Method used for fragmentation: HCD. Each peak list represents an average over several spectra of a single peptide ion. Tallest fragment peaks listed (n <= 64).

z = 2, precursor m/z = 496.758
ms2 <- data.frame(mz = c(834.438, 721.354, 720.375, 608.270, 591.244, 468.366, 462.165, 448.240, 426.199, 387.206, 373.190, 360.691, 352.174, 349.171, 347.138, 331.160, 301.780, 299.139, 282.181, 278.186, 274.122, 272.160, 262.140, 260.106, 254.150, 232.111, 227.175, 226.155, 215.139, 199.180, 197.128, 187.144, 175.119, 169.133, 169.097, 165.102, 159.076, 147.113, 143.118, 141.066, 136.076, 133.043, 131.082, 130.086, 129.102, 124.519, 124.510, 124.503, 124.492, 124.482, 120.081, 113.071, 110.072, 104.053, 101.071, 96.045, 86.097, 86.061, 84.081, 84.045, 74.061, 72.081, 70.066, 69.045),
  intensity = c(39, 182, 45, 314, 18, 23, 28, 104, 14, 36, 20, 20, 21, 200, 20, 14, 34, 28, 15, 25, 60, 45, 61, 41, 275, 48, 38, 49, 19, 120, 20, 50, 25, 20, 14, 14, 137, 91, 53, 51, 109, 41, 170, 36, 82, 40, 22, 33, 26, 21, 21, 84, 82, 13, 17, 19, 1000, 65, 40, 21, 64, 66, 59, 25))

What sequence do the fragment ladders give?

The precursor sits at m/z 496.758 with charge 2+, so the neutral mass is 991.501 Da.

y ladder, starting at 19.018 for water plus a proton, read from the C-terminus:
y1 147.113: +128.095 = K
y2 262.140: +115.027 = D
y3 349.171: +87.031 = S
y4 448.240: +99.069 = V
y? 608.270: +160.030 = tentatively C + G, order unknown
y? 721.354: +113.084 = L/I
y? 834.438: +113.084 = L/I
Interval from the last y ion to the full peptide (MH+): 158.07 = tentatively A + S, or G + T, order unknown

b series | from N-terminus | start H+ (1.007):
b2 159.076: +158.069 = tentatively A + S, or G + T, order unknown
b3 272.160: +113.084 = L/I

Together the steps give [gap 158.069]LL[gap 160.030]VSDK, with each open stretch written as its mass. Each L may be isoleucine.

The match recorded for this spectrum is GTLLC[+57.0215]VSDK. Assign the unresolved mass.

GT accounts for the 158.069 gap (calc. 158.069).
C[+57.0215] accounts for the 160.030 gap (calc. 160.031).
Peptide mass: 991.501 Da (calculated).

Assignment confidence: almost certain, 99%
Peak identities: 86.097 immonium L/I, 608.270 y5, 254.150 b3-H2O, 349.171 y3, 721.354 y6, 131.082 a2, 159.076 b2, 199.180 internal LL-CO, 448.240 y4, 147.113 y1, 129.102 y1-H2O, 72.081 immonium V, 74.061 immonium T, 262.140 y2, 274.122 internal LC[+57.0215], 141.066 b2-H2O, 187.144 internal TL-CO, 232.111 internal C[+57.0215]V-CO, 272.160 b3, 260.106 internal C[+57.0215]V, 133.043 immonium C(cam), 84.081 immonium K-NH3, 834.438 y7, 227.175 internal LL, 387.206 internal LLC[+57.0215], 130.086 y1-NH3, 462.165 internal C[+57.0215]VSD, 352.174 y6-H2O++, 197.128 internal TL-H2O, 347.138 internal C[+57.0215]VS, 373.190 internal LC[+57.0215]V, 215.139 internal TL, 591.244 y5-NH3, 331.160 y3-H2O